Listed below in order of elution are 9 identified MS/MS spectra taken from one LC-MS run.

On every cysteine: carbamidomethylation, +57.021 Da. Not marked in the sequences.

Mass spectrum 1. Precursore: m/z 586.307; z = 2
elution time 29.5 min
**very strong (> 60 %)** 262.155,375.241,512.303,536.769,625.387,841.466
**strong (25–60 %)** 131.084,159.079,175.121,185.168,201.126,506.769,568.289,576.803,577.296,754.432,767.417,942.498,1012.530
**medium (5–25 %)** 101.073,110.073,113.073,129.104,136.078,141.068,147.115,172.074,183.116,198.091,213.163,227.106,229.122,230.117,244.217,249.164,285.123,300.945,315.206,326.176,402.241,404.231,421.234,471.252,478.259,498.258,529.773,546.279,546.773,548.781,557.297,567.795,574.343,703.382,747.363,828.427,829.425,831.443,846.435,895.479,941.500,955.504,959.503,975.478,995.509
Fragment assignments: {"175.121": "y1", "262.155": "y2", "375.241": "y3", "512.303": "y4", "625.387": "y5", "754.432": "y6", "841.466": "y7", "421.234": "y7++", "955.504": "y8", "478.259": "y8++", "1012.530": "y9", "506.769": "y9++", "557.297": "y10++", "159.079": "b2", "995.509": "y9-NH3", "498.258": "y9-NH3++", "548.781": "y10-NH3++", "141.068": "b2-H2O", "198.091": "b3-H2O", "131.084": "a2", "576.803": "parent-H2O++", "577.296": "parent-NH3++", "172.074": "internal GN", "183.116": "internal LS-H2O", "201.126": "internal LS", "110.073": "Imm-H"}
Proposed sequence: GTGNSELHLSR picked at isotope +1 - 99%
Molecular formula: C47H79N17O18
Theoretical neutral mass: 1169.5789 Da
Explained intensity: 55%
Cleavages seen: 10 of 10

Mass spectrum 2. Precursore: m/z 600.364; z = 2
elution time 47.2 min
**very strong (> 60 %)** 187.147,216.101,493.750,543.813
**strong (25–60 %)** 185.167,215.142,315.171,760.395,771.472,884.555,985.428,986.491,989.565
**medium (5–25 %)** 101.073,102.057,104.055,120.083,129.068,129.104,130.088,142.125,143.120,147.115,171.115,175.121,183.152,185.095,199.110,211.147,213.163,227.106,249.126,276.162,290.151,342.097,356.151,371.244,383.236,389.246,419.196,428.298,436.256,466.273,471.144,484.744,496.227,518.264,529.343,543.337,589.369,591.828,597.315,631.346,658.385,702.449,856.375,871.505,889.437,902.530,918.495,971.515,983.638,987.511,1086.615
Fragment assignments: {"147.115": "y1", "529.343": "y5", "658.385": "y6", "771.472": "y7", "884.555": "y8", "216.101": "b2", "315.171": "b3", "129.104": "y1-H2O", "130.088": "y1-NH3", "383.236": "internal TPAL", "102.057": "Imm-E"}
Proposed sequence: TNVIIETPALK picked at isotope +1 - 99%
Molecular formula: C54H95N13O17
Theoretical neutral mass: 1197.6969 Da
Explained intensity: 24%
Cleavages seen: 6 of 10

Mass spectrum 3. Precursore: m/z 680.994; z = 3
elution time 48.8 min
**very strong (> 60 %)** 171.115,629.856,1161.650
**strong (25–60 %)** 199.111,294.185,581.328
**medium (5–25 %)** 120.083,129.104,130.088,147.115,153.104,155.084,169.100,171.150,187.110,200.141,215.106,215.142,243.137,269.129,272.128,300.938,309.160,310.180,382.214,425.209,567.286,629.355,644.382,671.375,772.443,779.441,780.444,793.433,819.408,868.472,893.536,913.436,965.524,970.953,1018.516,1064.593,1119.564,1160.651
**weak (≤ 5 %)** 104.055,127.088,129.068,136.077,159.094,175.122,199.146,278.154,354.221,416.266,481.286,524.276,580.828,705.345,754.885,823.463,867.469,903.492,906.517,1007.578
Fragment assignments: {"147.115": "y1", "310.180": "y2", "425.209": "y3", "524.276": "y4", "823.463": "y7", "705.345": "y12++", "754.885": "y13++", "819.408": "y14++", "913.436": "y16++", "970.953": "y17++", "215.106": "b2", "272.128": "b3", "129.104": "y1-H2O", "130.088": "y1-NH3", "187.110": "a2", "104.055": "Imm-M", "136.077": "Imm-Y"}
Proposed sequence: VDGMEVDGNHYLSVVDYK picked at isotope +1 - 90%
Molecular formula: C89H134N22O31S
Theoretical neutral mass: 2038.9306 Da
Explained intensity: 16%
Cleavages seen: 11 of 17
Organism: Carnobacterium divergens

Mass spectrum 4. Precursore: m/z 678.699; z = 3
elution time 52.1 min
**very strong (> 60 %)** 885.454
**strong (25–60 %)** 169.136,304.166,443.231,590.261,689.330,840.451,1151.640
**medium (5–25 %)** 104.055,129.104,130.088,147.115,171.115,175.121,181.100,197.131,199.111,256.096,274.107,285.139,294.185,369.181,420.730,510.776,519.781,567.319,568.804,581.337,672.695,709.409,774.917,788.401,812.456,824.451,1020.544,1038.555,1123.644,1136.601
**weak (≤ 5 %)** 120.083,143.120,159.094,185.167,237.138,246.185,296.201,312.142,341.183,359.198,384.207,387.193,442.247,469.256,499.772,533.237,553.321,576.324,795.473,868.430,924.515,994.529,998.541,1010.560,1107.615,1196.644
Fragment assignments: {"147.115": "y1", "246.185": "y2", "581.337": "y5", "795.473": "y7", "924.515": "y8", "1136.601": "y10", "568.804": "y10++", "774.917": "y13++", "824.451": "y14++", "274.107": "b3", "387.193": "b4", "129.104": "y1-H2O", "130.088": "y1-NH3", "256.096": "b3-H2O", "369.181": "b4-H2O", "359.198": "a4", "672.695": "parent-H2O+++", "120.083": "Imm-F"}
Proposed sequence: N(+0.98)GTIVHFKPDETIFSTVK - 90%
Molecular formula: C93H144N22O29
Theoretical neutral mass: 2033.0470 Da
Explained intensity: 17%
Cleavages seen: 9 of 17
Organism: Carnobacterium divergens

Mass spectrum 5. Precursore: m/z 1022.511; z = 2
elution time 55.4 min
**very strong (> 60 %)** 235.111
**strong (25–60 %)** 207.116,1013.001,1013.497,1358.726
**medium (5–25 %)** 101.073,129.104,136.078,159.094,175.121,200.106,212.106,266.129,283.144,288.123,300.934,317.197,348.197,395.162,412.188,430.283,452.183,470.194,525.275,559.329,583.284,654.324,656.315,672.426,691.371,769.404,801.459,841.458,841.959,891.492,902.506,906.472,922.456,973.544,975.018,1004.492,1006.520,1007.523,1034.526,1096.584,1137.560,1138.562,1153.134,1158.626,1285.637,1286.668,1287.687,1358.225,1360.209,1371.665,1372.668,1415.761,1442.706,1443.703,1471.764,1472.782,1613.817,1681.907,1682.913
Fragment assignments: {"691.371": "y6", "891.492": "y8", "1006.520": "y9", "1137.560": "y10", "1371.665": "y12", "1442.706": "y13", "200.106": "b2", "129.104": "y1-H2O", "283.144": "b3-H2O", "412.188": "b4-H2O", "470.194": "b5-NH3", "583.284": "b6-NH3", "654.324": "b7-NH3", "101.073": "a1", "1013.001": "parent-NH3++", "1007.523": "y9 iso1", "1013.497": "parent-NH3++ iso1", "1138.562": "y10 iso1", "1372.668": "y12 iso1", "1443.703": "y13 iso1"}
Proposed sequence: QATEGLASFMDSLGEETKK picked at isotope +2 - 90%
Molecular formula: C86H140N22O33S
Theoretical neutral mass: 2040.9674 Da
Explained intensity: 30%
Cleavages seen: 7 of 18

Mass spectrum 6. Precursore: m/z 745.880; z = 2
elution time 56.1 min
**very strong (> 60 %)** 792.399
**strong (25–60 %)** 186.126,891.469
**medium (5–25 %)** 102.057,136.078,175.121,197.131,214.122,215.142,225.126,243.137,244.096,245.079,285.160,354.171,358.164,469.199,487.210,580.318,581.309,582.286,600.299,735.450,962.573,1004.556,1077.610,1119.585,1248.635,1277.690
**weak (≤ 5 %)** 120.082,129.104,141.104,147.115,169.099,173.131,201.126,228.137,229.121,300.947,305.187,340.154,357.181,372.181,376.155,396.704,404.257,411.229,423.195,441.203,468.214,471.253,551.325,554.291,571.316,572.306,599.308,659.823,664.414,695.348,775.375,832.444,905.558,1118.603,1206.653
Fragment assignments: {"175.121": "y1", "580.318": "y4", "695.348": "y5", "792.399": "y6", "396.704": "y6++", "891.469": "y7", "1004.556": "y8", "1119.585": "y9", "1248.635": "y10", "243.137": "b2", "372.181": "b3", "487.210": "b4", "600.299": "b5", "775.375": "y6-NH3", "225.126": "b2-H2O", "354.171": "b3-H2O", "469.199": "b4-H2O", "582.286": "b5-H2O", "102.057": "a1", "215.142": "a2", "197.131": "internal VP", "201.126": "internal N(+0.98)L-CO", "229.121": "internal N(+0.98)L", "245.079": "internal EN(+0.98)", "340.154": "internal LEN(+0.98)-H2O", "358.164": "internal LEN(+0.98)", "376.155": "internal PDY", "471.253": "internal LEN(+0.98)L", "136.078": "Imm-Y"}
Proposed sequence: ELEN(+0.98)LVPDYLER - 99%
Molecular formula: C66H103N15O24
Theoretical neutral mass: 1489.7300 Da
Explained intensity: 64%
Cleavages seen: 8 of 11
Organism: Carnobacterium divergens

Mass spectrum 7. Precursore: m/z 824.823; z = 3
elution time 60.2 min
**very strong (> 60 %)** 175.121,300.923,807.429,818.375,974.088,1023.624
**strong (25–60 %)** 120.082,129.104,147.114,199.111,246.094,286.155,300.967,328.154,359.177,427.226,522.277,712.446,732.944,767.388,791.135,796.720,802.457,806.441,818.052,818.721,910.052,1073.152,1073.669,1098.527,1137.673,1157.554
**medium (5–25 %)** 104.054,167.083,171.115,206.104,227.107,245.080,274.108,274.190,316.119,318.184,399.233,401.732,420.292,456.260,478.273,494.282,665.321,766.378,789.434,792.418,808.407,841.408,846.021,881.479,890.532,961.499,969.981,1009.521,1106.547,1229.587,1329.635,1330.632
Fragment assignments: {"175.121": "y1", "274.190": "y2", "712.446": "y6", "732.944": "y13++", "846.021": "y15++", "910.052": "y16++", "974.088": "y17++", "1023.624": "y18++", "1073.152": "y19++", "1137.673": "y20++", "791.135": "y21+++", "199.111": "b2", "328.154": "b3", "427.226": "b4", "171.115": "a2"}
Proposed sequence: TPEVVQQIIRPTGLLDPVIEVR - 90%
Molecular formula: C111H190N30O33
Theoretical neutral mass: 2471.4112 Da
Explained intensity: 33%
Cleavages seen: 11 of 21
Organism: Carnobacterium divergens

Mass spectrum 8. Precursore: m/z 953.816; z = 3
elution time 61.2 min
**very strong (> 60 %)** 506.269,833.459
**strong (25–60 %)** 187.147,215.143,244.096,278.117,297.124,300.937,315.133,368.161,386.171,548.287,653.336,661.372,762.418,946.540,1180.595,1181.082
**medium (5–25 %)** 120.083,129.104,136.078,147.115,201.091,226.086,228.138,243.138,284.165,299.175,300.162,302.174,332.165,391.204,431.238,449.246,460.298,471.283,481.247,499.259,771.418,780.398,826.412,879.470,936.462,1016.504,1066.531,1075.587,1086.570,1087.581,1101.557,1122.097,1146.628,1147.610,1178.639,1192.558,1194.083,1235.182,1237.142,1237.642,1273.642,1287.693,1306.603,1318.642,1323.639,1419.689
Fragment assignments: {"548.287": "y5", "661.372": "y6", "762.418": "y7", "833.459": "y8", "946.540": "y9", "1075.587": "y10", "1146.628": "y11", "1180.595": "y21++", "1237.142": "y22++", "244.096": "b2", "315.133": "b3", "386.171": "b4", "499.259": "b5", "226.086": "b2-H2O", "297.124": "b3-H2O", "368.161": "b4-H2O", "481.247": "b5-H2O", "1192.558": "b11-NH3", "187.147": "internal LT-CO", "201.091": "internal AE", "215.143": "internal LT", "228.138": "internal LN", "243.138": "internal EI", "284.165": "internal SLT-H2O", "302.174": "internal SLT", "449.246": "internal FSLT", "120.083": "Imm-F", "1237.642": "y22++ iso1"}
Proposed sequence: ENAAIFDFSLTKEDMAEIATLNTGTR picked at isotope +1 - 90%
Molecular formula: C123H196N32O44S
Theoretical neutral mass: 2857.3804 Da
Explained intensity: 52%
Cleavages seen: 11 of 25

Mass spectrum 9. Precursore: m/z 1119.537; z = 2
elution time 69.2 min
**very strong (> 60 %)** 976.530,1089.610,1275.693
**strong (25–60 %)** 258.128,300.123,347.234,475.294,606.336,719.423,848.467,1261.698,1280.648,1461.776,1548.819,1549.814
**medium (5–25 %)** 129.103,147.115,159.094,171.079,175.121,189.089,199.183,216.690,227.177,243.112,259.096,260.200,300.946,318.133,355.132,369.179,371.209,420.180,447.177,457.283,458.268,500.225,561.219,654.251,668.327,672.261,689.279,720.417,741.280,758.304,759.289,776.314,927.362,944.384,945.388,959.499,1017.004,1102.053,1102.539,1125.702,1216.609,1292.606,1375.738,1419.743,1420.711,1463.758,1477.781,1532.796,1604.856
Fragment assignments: {"147.115": "y1", "260.200": "y2", "347.234": "y3", "475.294": "y4", "606.336": "y5", "719.423": "y6", "848.467": "y7", "976.530": "y8", "1089.610": "y9", "1275.693": "y10", "1461.776": "y11", "1548.819": "y12", "189.089": "b2", "318.133": "b3", "447.177": "b4", "561.219": "b5", "689.279": "b6", "776.314": "b7", "129.103": "y1-H2O", "457.283": "y4-H2O", "458.268": "y4-NH3", "959.499": "y8-NH3", "171.079": "b2-H2O", "300.123": "b3-H2O", "672.261": "b6-NH3", "758.304": "b7-H2O", "759.289": "b7-NH3", "944.384": "b8-H2O", "243.112": "internal NQ", "259.096": "internal EE", "159.094": "Imm-W", "945.388": "b8-H2O iso1", "1549.814": "y12 iso1"}
Proposed sequence: STEENQSWWLQELMQSLK picked at isotope +1 - 90%
Molecular formula: C98H149N25O33S
Theoretical neutral mass: 2236.0470 Da
Explained intensity: 65%
Cleavages seen: 16 of 17

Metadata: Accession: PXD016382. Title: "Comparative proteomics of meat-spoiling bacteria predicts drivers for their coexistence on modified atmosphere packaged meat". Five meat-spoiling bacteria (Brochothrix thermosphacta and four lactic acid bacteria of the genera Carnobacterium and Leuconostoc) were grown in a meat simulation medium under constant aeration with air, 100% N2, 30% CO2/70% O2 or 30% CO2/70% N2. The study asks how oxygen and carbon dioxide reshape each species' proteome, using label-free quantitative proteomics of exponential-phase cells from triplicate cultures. The enzyme used for digestion was trypsin. The peptide ions were fragmented by HCD; the mass spectrometer was Q Exactive HF-X.